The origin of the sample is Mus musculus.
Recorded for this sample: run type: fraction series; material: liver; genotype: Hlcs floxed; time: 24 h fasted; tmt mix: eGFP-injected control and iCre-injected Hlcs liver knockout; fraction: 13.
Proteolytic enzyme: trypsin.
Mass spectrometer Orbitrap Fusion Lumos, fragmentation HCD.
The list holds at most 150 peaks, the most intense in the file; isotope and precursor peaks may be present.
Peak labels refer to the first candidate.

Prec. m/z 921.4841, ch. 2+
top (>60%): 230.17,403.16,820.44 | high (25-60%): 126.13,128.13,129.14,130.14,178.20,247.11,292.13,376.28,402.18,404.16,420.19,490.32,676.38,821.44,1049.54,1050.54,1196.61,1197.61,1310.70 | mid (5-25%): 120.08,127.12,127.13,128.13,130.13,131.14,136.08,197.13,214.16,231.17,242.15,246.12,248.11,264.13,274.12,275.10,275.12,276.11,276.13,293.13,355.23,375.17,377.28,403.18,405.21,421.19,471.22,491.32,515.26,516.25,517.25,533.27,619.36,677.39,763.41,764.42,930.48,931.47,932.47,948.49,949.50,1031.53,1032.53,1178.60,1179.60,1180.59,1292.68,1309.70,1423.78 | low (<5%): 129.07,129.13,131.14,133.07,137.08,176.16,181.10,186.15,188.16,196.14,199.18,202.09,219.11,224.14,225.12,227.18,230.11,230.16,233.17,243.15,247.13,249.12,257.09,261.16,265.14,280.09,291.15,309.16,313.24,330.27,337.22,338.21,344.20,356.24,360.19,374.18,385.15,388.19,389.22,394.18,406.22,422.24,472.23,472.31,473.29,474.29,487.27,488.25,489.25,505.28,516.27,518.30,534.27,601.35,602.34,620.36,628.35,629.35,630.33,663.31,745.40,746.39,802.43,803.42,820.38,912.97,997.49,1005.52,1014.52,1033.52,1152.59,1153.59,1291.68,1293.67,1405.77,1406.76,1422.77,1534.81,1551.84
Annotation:
376.28,y1 +K[+229.1629]
490.32,y2 +N
619.36,y3 +E
676.38,y4 +G
763.41,y5 +S
820.44,y6 +G
948.49,y7 +Q
1049.54,y8 +T
1196.61,y9 +F
1309.70,y10 +L
1422.77,y11 +L
292.13,b2 +QY
420.19,b3 +Q
533.27,b4 +L
472.31,y2-H2O
473.29,y2-NH3
601.35,y3-H2O
602.34,y3-NH3
745.40,y5-H2O
746.39,y5-NH3
802.43,y6-H2O
930.48,y7-H2O
931.47,y7-NH3
1031.53,y8-H2O
1178.60,y9-H2O
1291.68,y10-H2O
274.12,b2-H2O
275.10,b2-NH3
402.18,b3-H2O
403.16,b3-NH3
515.26,b4-H2O
516.25,b4-NH3
628.35,b5-H2O
264.13,a2
505.28,a4
912.97,p-NH3(2+)
199.18,int. LL-CO
214.16,int. QL-CO
227.18,int. LL
230.11,int. TQ
233.17,int. LF-CO
242.15,int. QL
249.12,int. FT
261.16,int. LF
355.23,int. QLL
405.21,int. YQL
518.30,int. YQLL
120.08,imm F
136.08,imm Y
230.17,tag ion
126.13,reporter
127.12,reporter
127.13,reporter
128.13,reporter
128.13,reporter
129.13,reporter
129.14,reporter
130.13,reporter
130.14,reporter
131.14,reporter
131.14,reporter
137.08,imm Y M+1
231.17,tag ion M+1
243.15,int. QL M+1
265.14,a2 M+1
275.12,b2-H2O M+1
276.11,b2-NH3 M+1
293.13,b2 M+1
356.24,int. QLL M+1
377.28,y1 M+1
403.18,b3-H2O M+1
404.16,b3-NH3 M+1
406.22,int. YQL M+1
421.19,b3 M+1
474.29,y2-NH3 M+1
491.32,y2 M+1
516.27,b4-H2O M+1
517.25,b4-NH3 M+1
534.27,b4 M+1
620.36,y3 M+1
677.39,y4 M+1
764.42,y5 M+1
821.44,y6 M+1
932.47,y7-NH3 M+1
949.50,y7 M+1
1050.54,y8 M+1
Candidate: QYQLLFTQGSGENK[+229.1629]
Confidence: 0.99
Modified residues: a TMT 6/10/11-plex tag on K14
Chemical formula: C79[13C]4H129N20[15N]O26
Calculated monoisotopic mass: 1840.9522 Da
Precursor mass error: +0.8 ppm
Stretches of unproven order: Q1-Y2